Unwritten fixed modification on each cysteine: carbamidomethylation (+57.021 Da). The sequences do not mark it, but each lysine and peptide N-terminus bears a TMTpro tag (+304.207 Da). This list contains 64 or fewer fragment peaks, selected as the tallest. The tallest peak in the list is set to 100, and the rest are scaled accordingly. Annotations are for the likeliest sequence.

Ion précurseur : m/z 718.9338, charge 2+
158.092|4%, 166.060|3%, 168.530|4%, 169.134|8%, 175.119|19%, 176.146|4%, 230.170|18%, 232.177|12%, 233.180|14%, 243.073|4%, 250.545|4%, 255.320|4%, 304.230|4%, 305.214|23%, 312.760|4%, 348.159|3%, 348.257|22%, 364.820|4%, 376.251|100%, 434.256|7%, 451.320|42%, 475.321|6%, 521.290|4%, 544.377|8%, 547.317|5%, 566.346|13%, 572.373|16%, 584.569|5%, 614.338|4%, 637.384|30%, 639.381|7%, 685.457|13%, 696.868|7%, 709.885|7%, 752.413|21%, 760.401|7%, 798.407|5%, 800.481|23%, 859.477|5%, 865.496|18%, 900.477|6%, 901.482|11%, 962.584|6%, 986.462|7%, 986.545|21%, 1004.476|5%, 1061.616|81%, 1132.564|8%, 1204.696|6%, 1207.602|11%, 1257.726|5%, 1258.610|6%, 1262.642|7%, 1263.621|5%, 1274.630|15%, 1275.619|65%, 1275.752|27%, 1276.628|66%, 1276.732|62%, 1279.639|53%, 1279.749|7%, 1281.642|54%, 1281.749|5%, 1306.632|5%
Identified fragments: 451.320 [y1 +K], 566.346 [y2 +D], 637.384 [y3 +A], 752.413 [y4 +D], 865.496 [y5 +I], 1061.616 [y7 +PV], 376.251 [b1 +A], 572.373 [b3 +PV], 685.457 [b4 +I], 800.481 [b5 +D], 986.545 [b7 +AD], 348.257 [a1], 544.377 [a3], 305.214 [tag ion]
Candidate sequences:
- APVIDADK	very high, 99%
Elemental formula: C52[13C]14H111N11[15N]4O19 | Calculated mass: 1435.8532 Da | Precursor error: -0.1 ppm | Organism: Mus musculus | Neutral mass: 1435.853 Da | Residues the ladder does not order: P2-V3

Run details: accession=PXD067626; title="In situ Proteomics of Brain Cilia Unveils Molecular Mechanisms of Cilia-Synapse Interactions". Species sampled: Mus musculus. The sample: extract: streptavidin-enriched biotinylated proteins; fraction: fraction 5. Digestion of the proteins employed trypsin. The fragmentation method was HCD.